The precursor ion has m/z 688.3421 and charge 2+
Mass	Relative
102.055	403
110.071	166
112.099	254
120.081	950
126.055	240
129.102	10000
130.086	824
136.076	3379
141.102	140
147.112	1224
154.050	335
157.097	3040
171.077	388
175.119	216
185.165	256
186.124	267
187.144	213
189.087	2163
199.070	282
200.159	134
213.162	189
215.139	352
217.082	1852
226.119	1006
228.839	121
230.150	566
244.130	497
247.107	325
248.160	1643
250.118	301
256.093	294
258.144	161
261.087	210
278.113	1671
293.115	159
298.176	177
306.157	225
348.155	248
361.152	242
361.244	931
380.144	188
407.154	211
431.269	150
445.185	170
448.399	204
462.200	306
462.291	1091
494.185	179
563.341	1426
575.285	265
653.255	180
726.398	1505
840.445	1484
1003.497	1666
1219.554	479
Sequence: GVSEYNYTTLTK [99%]
Modified residues: none; Calculated monoisotopic mass: 1374.6667 Da; Error: +2.1 ppm; Share of listed intensity explained: 80%; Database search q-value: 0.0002; From protein: Rhodanese-like protein (TPE_1762, S6A497); Residues the ladder does not order: G1-V2, E4-Y5
Ions assigned: 102.055 (imm. E), 129.102 (a2), 130.086 (y1-NH3), 136.076 (imm. Y), 147.112 (y1), 157.097 (b2), 187.144 (int. TL-CO), 189.087 (int. SE-CO), 199.070 (int. SE-H2O), 215.139 (int. TL), 217.082 (int. SE), 226.119 (b3-H2O), 230.150 (y2-H2O), 244.130 (b3), 248.160 (y2), 250.118 (int. YN-CO), 278.113 (int. YN), 293.115 (int. EY), 361.244 (y3), 380.144 (int. SEY), 407.154 (int. EYN), 462.291 (y4), 494.185 (int. SEYN), 563.341 (y5), 726.398 (y6), 840.445 (y7)

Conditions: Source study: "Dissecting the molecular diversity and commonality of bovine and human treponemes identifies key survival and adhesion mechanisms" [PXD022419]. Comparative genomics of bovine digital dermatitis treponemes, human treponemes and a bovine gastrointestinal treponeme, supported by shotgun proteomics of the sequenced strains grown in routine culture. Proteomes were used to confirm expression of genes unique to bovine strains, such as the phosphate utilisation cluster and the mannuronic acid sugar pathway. Digested with trypsin. The spectra were recorded on Q Exactive.